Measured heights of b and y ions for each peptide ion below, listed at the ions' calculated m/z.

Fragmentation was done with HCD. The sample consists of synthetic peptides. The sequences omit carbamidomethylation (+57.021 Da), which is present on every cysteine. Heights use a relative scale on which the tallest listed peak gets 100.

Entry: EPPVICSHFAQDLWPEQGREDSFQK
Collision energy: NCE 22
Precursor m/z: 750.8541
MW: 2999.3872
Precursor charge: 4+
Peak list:
227.103 <5.0> (b2)
440.877 <2.0> (y11 3+)
502.904 <2.0> (y12 3+)
509.272 <3.0> (y4)
547.765 <2.0> (y9 2+)
621.627 <2.0> (y15 3+)
660.813 <47.0> (y11 2+)
694.329 <100.0> (y17 3+)
740.015 <4.0> (y18 3+)
753.852 <26.0> (y12 2+)
769.026 <12.0> (y19 3+)
810.394 <9.0> (y13 2+)
822.370 <77.0> (y20 3+)
860.064 <58.0> (y21 3+)
860.392 <72.0> (b22 3+)
867.908 <12.0> (y14 2+)
893.087 <13.0> (y22 3+)
920.429 <1.0> (b8)
925.438 <91.0> (y23 3+)
931.937 <7.0> (y15 2+)
967.456 <4.0> (y16 2+)
1040.990 <3.0> (y17 2+)
1320.618 <1.0> (y11)
1363.619 <4.0> (b23 2+)
$$$$

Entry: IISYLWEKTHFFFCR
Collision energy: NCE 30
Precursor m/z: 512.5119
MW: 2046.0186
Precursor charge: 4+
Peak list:
175.119 <10.0> (y1)
227.175 <22.0> (b2)
457.211 <4.0> (y6 2+)
482.218 <17.0> (y3)
486.564 <4.0> (y10 3+)
507.734 <6.0> (y7 2+)
524.259 <17.0> (y11 3+)
571.782 <16.0> (y8 2+)
578.613 <9.0> (y12 3+)
607.624 <40.0> (y13 3+)
629.286 <32.0> (y4)
636.303 <36.0> (y9 2+)
645.319 <12.0> (y14 3+)
729.343 <100.0> (y10 2+)
776.355 <33.0> (y5)
785.885 <67.0> (y11 2+)
867.417 <16.0> (y12 2+)
910.932 <19.0> (y13 2+)
913.414 <14.0> (y6)
1014.461 <16.0> (y7)
1142.556 <5.0> (y8)
$$$$

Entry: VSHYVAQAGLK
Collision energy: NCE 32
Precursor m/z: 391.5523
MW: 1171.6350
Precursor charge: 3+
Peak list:
147.113 <96.0> (y1)
159.113 <7.0> (y3 2+)
187.108 <3.0> (b2)
260.197 <21.0> (y2)
317.218 <58.0> (y3)
324.167 <76.0> (b3)
329.171 <3.0> (b6 2+)
388.255 <100.0> (y4)
487.230 <69.0> (b4)
493.775 <7.0> (y9 2+)
516.314 <21.0> (y5)
537.291 <4.0> (y10 2+)
586.298 <34.0> (b5)
587.351 <32.0> (y6)
657.336 <20.0> (b6)
785.394 <2.0> (b7)
849.483 <29.0> (y8)
$$$$

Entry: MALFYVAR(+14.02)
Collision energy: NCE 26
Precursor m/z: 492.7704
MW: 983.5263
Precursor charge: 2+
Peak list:
189.135 <4.0> (y1)
203.085 <68.0> (b2)
260.172 <6.0> (y2)
316.169 <36.0> (b3)
335.190 <4.0> (y5 2+)
359.240 <18.0> (y3)
391.732 <6.0> (y6 2+)
463.237 <3.0> (b4)
522.303 <83.0> (y4)
669.372 <100.0> (y5)
782.456 <66.0> (y6)
853.493 <33.0> (y7)
$$$$

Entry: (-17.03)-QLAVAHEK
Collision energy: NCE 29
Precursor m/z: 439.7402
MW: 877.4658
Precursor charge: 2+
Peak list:
147.113 <5.0> (y1)
225.123 <7.0> (b2)
242.629 <1.0> (y4 2+)
276.155 <14.0> (y2)
292.164 <12.0> (y5 2+)
296.160 <16.0> (b3)
327.682 <26.0> (y6 2+)
384.224 <2.0> (y7 2+)
395.229 <8.0> (b4)
413.214 <24.0> (y3)
484.251 <100.0> (y4)
583.320 <31.0> (y5)
603.325 <4.0> (b6)
654.357 <24.0> (y6)
732.367 <2.0> (b7)
$$$$

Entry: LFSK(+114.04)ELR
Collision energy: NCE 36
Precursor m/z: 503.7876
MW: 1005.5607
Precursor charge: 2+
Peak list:
175.119 <16.0> (y1)
261.160 <7.0> (b2)
288.203 <17.0> (y2)
373.711 <3.0> (y5 2+)
417.246 <13.0> (y3)
447.246 <4.0> (y6 2+)
659.383 <11.0> (y4)
746.416 <100.0> (y5)
893.484 <41.0> (y6)
$$$$

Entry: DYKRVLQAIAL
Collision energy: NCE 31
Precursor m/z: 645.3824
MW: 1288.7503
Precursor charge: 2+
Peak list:
132.102 <13.6> (y1)
203.139 <45.5> (y2)
279.098 <8.0> (b2)
316.223 <4.5> (y3)
387.260 <2.3> (y4)
388.227 <2.3> (b6 2+)
452.256 <12.5> (b7 2+)
487.775 <100.0> (b8 2+)
506.337 <2.3> (y9 2+)
544.317 <72.7> (b9 2+)
563.294 <5.7> (b4)
579.835 <30.7> (b10 2+)
587.869 <6.8> (y10 2+)
662.362 <5.7> (b5)
775.446 <12.5> (b6)
883.572 <2.3> (y8)
903.505 <17.0> (b7)
974.542 <37.5> (b8)
1011.667 <1.1> (y9)
1087.626 <23.9> (b9)
1158.663 <4.5> (b10)
$$$$

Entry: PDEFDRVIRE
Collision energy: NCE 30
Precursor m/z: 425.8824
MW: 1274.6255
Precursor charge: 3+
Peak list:
213.087 <4.0> (b2)
304.162 <1.0> (y2)
336.711 <11.0> (y5 2+)
342.130 <1.0> (b3)
394.225 <1.0> (y6 2+)
417.246 <2.0> (y3)
467.759 <14.0> (y7 2+)
516.314 <1.0> (y4)
532.280 <29.0> (y8 2+)
589.794 <100.0> (y9 2+)
$$$$

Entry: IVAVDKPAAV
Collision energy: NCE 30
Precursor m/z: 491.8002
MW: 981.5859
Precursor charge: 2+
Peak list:
118.086 <7.0> (y1)
189.123 <4.0> (y2)
213.160 <53.0> (b2)
284.197 <19.0> (b3)
357.213 <22.0> (y4)
485.308 <9.0> (y5)
600.335 <22.0> (y6)
699.404 <18.0> (y7)
770.441 <100.0> (y8)
869.509 <11.0> (y9)
$$$$

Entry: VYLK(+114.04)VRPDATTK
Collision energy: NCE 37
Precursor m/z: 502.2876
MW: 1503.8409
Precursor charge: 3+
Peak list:
147.113 <80.0> (y1)
175.108 <2.0> (y3 2+)
248.160 <78.0> (y2)
263.139 <39.0> (b2)
349.208 <18.0> (y3)
376.223 <4.0> (b3)
394.717 <5.0> (y7 2+)
420.245 <38.0> (y4)
444.251 <20.0> (y8 2+)
535.272 <2.0> (y5)
543.309 <2.0> (b8 2+)
565.320 <50.0> (y9 2+)
618.361 <5.0> (b4)
621.862 <100.0> (y10 2+)
632.325 <27.0> (y6)
703.394 <51.0> (y11 2+)
788.426 <18.0> (y7)
887.495 <40.0> (y8)
1085.610 <2.0> (b8)
1129.632 <34.0> (y9)
1242.716 <5.0> (y10)
$$$$

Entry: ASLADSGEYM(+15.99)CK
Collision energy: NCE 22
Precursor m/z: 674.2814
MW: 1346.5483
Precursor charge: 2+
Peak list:
147.113 <6.0> (y1)
159.076 <9.0> (b2)
272.160 <46.0> (b3)
307.143 <17.0> (y2)
343.198 <48.0> (b4)
445.673 <2.0> (y7 2+)
454.179 <18.0> (y3)
458.225 <29.0> (b5)
503.186 <3.0> (y8 2+)
538.705 <10.0> (y9 2+)
545.257 <15.0> (b6)
595.247 <78.0> (y10 2+)
602.278 <5.0> (b7)
617.242 <27.0> (y4)
638.763 <15.0> (y11 2+)
731.321 <10.0> (b8)
746.285 <12.0> (y5)
803.306 <52.0> (y6)
890.338 <60.0> (y7)
894.384 <5.0> (b9)
1005.365 <100.0> (y8)
1041.419 <4.0> (b10)
1076.402 <72.0> (y9)
1189.486 <8.0> (y10)
1201.450 <3.0> (b11)
$$$$